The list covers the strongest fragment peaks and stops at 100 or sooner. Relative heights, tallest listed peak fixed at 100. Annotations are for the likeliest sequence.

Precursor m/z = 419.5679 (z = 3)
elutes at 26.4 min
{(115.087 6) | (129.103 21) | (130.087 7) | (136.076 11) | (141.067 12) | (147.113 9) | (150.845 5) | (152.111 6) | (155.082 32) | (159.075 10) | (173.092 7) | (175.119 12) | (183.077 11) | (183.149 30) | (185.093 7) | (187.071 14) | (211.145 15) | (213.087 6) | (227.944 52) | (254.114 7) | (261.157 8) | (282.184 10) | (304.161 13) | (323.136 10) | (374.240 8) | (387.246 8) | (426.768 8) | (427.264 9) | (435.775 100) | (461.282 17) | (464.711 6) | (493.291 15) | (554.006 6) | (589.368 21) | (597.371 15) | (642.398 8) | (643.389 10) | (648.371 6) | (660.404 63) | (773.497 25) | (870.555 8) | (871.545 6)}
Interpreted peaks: 147.113: y1; 261.157: y2; 374.240: y3; 589.368: y5; 660.404: y6; 773.497: y7; 387.246: y7++; 870.555: y8; 435.775: y8++; 493.291: y9++; 129.103: y1-H2O; 130.087: y1-NH3; 642.398: y6-H2O; 643.389: y6-NH3; 426.768: y8-H2O++; 427.264: y8-NH3++; 183.077: b2-H2O; 254.114: b3-H2O; 173.092: a2; 141.067: internal AS-H2O; 159.075: internal AS; 183.149: internal PL-CO; 185.093: internal DP-CO; 187.071: internal AD; 211.145: internal PL; 213.087: internal DP; 282.184: internal PLA
Candidate: EAADPLASKLNK (high, 99%)
Theoretical neutral mass: 1255.6772 Da; Cleavages seen: 8 of 11; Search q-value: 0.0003; Precursor neutral mass: 1255.682 Da; Order not fixed by the main ion series: E1-A3, S8-K9

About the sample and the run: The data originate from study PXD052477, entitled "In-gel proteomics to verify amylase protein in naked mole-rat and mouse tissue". The study covers Mus musculus and Heterocephalus glaber. Recorded for this sample: extract: in-gel tryptic digest. Proteins were digested with trypsin. Instrument used: Orbitrap Exploris 480. Fragmentation used: HCD.